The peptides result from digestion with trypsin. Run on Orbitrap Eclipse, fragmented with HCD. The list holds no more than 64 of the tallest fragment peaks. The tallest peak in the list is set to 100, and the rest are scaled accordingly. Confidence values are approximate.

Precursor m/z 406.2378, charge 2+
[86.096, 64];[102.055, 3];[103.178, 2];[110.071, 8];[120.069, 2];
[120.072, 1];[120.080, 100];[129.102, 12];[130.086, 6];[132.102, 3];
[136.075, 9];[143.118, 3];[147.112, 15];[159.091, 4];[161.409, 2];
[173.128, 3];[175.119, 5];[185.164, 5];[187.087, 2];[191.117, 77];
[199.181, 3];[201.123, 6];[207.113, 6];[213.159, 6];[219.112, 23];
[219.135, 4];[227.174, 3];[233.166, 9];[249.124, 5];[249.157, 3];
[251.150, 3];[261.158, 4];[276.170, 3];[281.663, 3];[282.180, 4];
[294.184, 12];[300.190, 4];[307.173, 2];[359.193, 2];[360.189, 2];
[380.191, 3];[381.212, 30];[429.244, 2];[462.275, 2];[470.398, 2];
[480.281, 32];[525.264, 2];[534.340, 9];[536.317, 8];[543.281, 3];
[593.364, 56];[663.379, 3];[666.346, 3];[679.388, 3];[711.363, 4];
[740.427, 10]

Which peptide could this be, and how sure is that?
- AFIVSFK, confident

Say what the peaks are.
86.096: Imm-L/I, 120.080: Imm-F, 129.102: y1-H2O, 130.086: y1-NH3, 147.112: y1, 185.164: internal-IV-CO, 191.117: a2, 213.159: internal-IV, 219.112: b2, 233.166: internal-FI-CO, 261.158: internal-FI, 276.170: y2-H2O, 282.180: internal-IVS-H2O, 294.184: y2, 300.190: internal-IVS, 381.212: y3, 480.281: y4, 593.364: y5, 740.427: y6

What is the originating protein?
Phosphopantothenate--cysteine ligase (Ppcs, G3IEX5), residues 225 to 231.

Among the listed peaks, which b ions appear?
b2.

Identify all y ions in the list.
y1, y2, y3, y4, y5 and y6.

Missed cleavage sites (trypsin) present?
Missed sites: 0.